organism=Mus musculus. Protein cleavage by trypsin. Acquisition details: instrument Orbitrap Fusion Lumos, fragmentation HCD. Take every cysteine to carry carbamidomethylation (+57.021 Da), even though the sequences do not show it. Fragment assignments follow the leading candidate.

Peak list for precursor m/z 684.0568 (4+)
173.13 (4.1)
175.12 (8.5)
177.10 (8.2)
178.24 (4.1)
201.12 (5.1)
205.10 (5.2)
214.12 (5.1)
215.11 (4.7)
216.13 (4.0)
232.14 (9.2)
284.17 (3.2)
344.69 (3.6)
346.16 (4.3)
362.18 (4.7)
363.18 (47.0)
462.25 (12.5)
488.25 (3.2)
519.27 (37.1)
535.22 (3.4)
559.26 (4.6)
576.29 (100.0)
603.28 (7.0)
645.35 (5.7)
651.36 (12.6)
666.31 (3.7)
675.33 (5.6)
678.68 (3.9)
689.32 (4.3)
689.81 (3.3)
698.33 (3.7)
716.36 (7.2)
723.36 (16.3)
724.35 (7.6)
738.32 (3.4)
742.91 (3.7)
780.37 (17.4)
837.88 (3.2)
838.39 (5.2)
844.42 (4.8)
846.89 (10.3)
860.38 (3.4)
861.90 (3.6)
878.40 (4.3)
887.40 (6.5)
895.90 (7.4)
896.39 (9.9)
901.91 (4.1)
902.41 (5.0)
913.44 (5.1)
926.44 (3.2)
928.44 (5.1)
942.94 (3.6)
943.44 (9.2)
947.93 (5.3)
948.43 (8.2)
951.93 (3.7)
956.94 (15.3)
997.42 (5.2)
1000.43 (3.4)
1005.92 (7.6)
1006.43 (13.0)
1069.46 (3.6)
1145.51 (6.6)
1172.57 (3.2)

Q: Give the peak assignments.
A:
- internal-IS-CO, 173.13
- y1, 175.12
- internal-GF-CO, 177.10
- internal-IS, 201.12
- internal-GF, 205.10
- internal-GGV, 214.12
- y2-NH3, 215.11
- internal-SK, 216.13
- y2, 232.14
- y3-NH3, 346.16
- y7(2+), 362.18
- y3, 363.18
- y4, 462.25
- b5, 488.25
- y5, 519.27
- y6-NH3, 559.26
- y6, 576.29
- b6, 603.28
- b13-H3PO4(2+), 689.32
- y13-NH3(2+), 689.81
- y13(2+), 698.33
- b7, 716.36
- y7, 723.36
- y8, 780.37
- b8, 844.42
- b16-H3PO4(2+), 846.89
- y16(2+), 861.90
- b16(2+), 895.90
- b16(2+)+i, 896.39
- b9-H3PO4, 913.44
- y9, 943.44
- b18-H3PO4(2+), 956.94
- b18-NH3(2+), 997.42
- y18-H2O(2+), 1000.43
- b18(2+), 1005.92
- b18(2+)+i, 1006.43
- y11, 1145.51

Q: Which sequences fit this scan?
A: ASSKNDLQS[Phospho]PTEHISDYGFGGVMGR, 98%